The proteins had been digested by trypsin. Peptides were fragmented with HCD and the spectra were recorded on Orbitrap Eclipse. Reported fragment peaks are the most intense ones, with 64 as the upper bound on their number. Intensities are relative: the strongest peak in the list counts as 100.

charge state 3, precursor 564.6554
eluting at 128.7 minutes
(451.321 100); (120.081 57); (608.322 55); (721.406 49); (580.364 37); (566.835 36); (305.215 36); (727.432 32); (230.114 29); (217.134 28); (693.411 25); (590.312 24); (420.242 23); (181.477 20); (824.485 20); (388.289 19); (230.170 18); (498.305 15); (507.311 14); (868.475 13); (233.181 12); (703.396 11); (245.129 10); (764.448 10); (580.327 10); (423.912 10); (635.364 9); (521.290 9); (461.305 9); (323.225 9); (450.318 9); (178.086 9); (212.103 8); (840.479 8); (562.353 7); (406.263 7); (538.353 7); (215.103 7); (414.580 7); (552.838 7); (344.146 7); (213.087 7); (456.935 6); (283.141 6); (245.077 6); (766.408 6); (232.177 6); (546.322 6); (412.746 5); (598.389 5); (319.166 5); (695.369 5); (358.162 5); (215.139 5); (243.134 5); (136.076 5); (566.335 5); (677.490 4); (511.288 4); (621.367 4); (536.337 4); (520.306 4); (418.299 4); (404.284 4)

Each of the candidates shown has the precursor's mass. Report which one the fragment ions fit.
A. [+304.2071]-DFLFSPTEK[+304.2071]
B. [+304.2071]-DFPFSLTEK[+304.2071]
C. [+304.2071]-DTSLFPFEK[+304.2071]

C ([+304.2071]-DTSLFPFEK[+304.2071]). Series b and y, matched ions: 3 for A, 3 for B and 10 for C.

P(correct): 99%
Marked peaks:
- 451.321: y1
- 580.364: y2
- 727.432: y3
- 824.485: y4
- 412.746: y4^2
- 420.242: b1
- 521.290: b2
- 608.322: b3
- 721.406: b4
- 868.475: b5
- 562.353: y2-H2O
- 590.312: b3-H2O
- 703.396: b4-H2O
- 580.327: a3
- 693.411: a4
- 840.479: a5
- 217.134: int FP-CO
- 245.129: int FP
- 120.081: imm F
- 305.215: intact tag